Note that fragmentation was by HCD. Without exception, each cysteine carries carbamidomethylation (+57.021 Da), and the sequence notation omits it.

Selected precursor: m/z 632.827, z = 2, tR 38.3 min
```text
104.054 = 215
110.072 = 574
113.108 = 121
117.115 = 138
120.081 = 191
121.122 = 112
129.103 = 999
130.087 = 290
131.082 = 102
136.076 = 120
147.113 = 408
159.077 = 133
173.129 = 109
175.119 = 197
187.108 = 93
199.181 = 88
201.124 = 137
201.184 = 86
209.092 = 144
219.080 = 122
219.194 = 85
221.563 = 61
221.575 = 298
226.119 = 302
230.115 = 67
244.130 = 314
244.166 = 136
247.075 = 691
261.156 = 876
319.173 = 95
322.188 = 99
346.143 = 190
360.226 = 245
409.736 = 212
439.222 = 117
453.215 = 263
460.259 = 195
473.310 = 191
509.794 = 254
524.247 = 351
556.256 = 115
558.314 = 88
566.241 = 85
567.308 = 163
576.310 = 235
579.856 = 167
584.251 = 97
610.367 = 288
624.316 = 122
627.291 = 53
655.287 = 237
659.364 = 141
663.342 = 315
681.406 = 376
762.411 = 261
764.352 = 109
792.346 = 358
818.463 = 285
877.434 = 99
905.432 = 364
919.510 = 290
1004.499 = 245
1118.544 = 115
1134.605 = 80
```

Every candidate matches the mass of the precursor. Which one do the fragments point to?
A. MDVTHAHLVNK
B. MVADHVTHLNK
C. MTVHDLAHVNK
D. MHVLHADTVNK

Candidate A, MDVTHAHLVNK. The matched b and y ions number 21 for A, 5 for B, 10 for C and 9 for D.

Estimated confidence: confident
Fragment assignments: 104.054 = M immonium, 110.072 = H immonium, 129.103 = y(1)-H2O, 130.087 = y(1)-NH3, 147.113 = y(1), 173.129 = internal-VT-CO, 201.124 = internal-VT, 219.080 = a(2), 244.130 = y(2)-NH3, 247.075 = b(2), 261.156 = y(2), 322.188 = internal-AHL, 346.143 = b(3), 360.226 = y(3), 409.736 = y(7)++, 453.215 = b(8)++, 460.259 = y(8)++, 473.310 = y(4), 509.794 = y(9)++, 556.256 = a(5), 566.241 = b(5)-H2O, 567.308 = y(10)++, 584.251 = b(5), 610.367 = y(5), 624.316 = prec-NH3++, 627.291 = a(6), 655.287 = b(6), 681.406 = y(6), 764.352 = a(7), 792.346 = b(7), 818.463 = y(7), 877.434 = a(8), 905.432 = b(8), 919.510 = y(8), 1004.499 = b(9), 1118.544 = b(10)